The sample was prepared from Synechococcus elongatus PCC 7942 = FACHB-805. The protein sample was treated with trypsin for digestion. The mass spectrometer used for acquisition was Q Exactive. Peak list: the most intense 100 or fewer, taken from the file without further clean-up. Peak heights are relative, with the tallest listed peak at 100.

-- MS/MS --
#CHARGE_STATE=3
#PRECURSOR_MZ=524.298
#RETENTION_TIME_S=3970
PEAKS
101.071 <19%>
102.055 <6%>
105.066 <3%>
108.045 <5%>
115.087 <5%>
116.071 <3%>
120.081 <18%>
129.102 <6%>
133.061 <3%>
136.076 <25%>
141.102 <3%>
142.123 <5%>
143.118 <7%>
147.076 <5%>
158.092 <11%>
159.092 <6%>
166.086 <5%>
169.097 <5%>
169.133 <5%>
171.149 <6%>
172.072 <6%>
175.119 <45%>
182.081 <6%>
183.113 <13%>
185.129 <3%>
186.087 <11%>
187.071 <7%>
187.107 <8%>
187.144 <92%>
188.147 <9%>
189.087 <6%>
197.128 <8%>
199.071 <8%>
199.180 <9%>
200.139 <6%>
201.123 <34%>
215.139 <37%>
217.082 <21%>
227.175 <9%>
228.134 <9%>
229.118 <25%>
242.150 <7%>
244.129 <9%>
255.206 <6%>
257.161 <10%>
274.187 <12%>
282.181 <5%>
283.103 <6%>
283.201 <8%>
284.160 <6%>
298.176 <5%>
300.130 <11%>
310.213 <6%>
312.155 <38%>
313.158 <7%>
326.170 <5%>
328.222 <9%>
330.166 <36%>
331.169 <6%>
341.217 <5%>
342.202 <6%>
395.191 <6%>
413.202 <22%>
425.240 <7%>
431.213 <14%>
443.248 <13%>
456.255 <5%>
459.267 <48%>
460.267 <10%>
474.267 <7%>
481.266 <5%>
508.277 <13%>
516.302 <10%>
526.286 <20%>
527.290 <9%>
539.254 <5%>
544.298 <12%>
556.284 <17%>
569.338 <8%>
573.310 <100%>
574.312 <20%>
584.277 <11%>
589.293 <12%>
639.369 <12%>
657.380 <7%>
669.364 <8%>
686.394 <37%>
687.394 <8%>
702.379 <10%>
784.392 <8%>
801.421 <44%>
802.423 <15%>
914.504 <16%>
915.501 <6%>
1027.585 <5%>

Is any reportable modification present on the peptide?
No, there is none to report.

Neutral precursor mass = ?
1569.872 Da [(m/z − 1.00728) × 3].

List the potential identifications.
TLDTLLLDINGQVR
Match confidence: 99%

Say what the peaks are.
101.071 is Q immonium, 158.092 is y1-NH3, 172.072 is internal-NG, 175.119 is y1, 186.087 is internal-GQ, 187.144 is a2, 188.147 is a2 iso1, 189.087 is internal-DT-CO, 197.128 is b2-H2O, 199.071 is internal-DT-H2O, 199.180 is internal-LL-CO, 200.139 is internal-IN-CO, 201.123 is internal-LD-CO, 215.139 is b2, 217.082 is internal-DT, 227.175 is internal-LL, 228.134 is internal-IN, 229.118 is internal-LD, 257.161 is y2-NH3, 274.187 is y2, 300.130 is internal-NGQ, 310.213 is internal-TLL-H2O, 312.155 is b3-H2O, 313.158 is b3-H2O iso1, 328.222 is internal-TLL, 330.166 is b3, 331.169 is b3 iso1, 342.202 is internal-LLD, 413.202 is b4-H2O, 431.213 is b4, 443.248 is internal-LDTL, 459.267 is y4, 460.267 is y4 iso1, 516.302 is a5, 526.286 is b5-H2O, 527.290 is b5-H2O iso1, 544.298 is b5, 556.284 is y5-NH3, 573.310 is y5, 574.312 is y5 iso1, 639.369 is b6-H2O, 657.380 is b6, 669.364 is y6-NH3, 686.394 is y6, 687.394 is y6 iso1, 784.392 is y7-NH3, 801.421 is y7, 802.423 is y7 iso1, 914.504 is y8, 915.501 is y8 iso1, 1027.585 is y9

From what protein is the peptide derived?
Type IV pilus assembly protein PilO (Synpcc7942_2451, Q31KD8), residues 110 to 123.

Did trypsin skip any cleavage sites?
Zero.

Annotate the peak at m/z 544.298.
The ion at m/z 544.298 is b5, corresponding to the first 5 residues (TLDTL), charge 1+.

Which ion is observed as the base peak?
At m/z 573.310 the ion is y5, which denotes the last 5 residues (NGQVR), charge 1+.